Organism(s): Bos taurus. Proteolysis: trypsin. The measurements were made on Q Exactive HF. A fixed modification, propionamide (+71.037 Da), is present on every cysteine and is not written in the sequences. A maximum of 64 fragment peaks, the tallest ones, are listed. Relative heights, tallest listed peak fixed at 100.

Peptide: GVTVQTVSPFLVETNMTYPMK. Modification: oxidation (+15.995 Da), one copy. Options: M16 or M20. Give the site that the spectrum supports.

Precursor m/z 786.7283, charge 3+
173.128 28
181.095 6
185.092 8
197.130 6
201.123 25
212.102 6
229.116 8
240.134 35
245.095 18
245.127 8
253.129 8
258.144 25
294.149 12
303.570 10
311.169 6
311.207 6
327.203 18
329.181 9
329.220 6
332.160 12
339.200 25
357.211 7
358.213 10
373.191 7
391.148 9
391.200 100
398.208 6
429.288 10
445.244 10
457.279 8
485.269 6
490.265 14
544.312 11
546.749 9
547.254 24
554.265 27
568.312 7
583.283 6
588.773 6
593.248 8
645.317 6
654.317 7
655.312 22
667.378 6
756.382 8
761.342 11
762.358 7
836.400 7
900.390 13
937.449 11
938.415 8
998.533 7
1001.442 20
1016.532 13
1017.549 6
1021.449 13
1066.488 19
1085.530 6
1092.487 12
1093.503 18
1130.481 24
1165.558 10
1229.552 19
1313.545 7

With the modification at M20, the peptide reads GVTVQTVSPFLVETNMTYPM[+15.9949]K. ion(s): y3 at 391.200, y4 at 554.265 and y5 at 655.312 | fits: M20 | does not fit: M16.

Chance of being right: 99%
Annotated peaks: 391.200 y3; 240.134 b3-H2O; 173.128 int. VT-CO; 554.265 y4; 258.144 b3; 201.123 int. VT; 339.200 b4-H2O; 1130.481 y9; 655.312 y5; 1001.442 y8; 1066.488 y9-CH4SO; 1229.552 y10; 327.203 y3-CH4SO; 245.095 int. PM[+15.9949]; 490.265 y4-CH4SO; 900.390 y7; 1016.532 b10; 332.160 int. SPF; 294.149 y2; 937.449 y16^2; 445.244 int. SPFL; 358.213 int. PFL; 1165.558 y10-CH4SO; 329.181 int. TVQ; 185.092 int. SP; 229.116 int. VE; 457.279 a5; 245.127 int. PF; 373.191 y3-H2O; 998.533 b10-H2O; 568.312 b6-H2O; 836.400 y7-CH4SO; 357.211 b4; 329.220 a4; 485.269 b5; 667.378 b7-H2O; 311.169 int. TVQ-H2O